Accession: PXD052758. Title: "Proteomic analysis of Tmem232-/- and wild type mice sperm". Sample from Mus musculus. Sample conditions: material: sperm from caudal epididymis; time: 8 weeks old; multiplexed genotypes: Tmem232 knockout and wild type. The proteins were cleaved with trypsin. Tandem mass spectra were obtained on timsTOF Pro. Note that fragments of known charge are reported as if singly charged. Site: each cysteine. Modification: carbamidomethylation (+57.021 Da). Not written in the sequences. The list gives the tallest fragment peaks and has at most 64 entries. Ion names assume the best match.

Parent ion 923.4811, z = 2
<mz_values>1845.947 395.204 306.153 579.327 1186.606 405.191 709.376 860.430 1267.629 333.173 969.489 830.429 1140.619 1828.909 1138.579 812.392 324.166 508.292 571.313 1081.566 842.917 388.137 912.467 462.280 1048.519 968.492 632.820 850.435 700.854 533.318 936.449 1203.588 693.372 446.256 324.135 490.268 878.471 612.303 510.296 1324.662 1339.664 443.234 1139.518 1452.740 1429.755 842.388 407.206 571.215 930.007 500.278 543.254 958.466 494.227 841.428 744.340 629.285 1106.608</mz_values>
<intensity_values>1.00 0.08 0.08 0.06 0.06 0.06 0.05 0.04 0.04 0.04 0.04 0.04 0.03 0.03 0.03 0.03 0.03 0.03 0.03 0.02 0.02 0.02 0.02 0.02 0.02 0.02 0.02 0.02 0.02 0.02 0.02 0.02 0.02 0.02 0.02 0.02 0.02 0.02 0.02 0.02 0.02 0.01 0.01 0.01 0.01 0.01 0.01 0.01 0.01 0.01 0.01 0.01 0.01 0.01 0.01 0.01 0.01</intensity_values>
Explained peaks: nothing assigned
Rank 1: not identified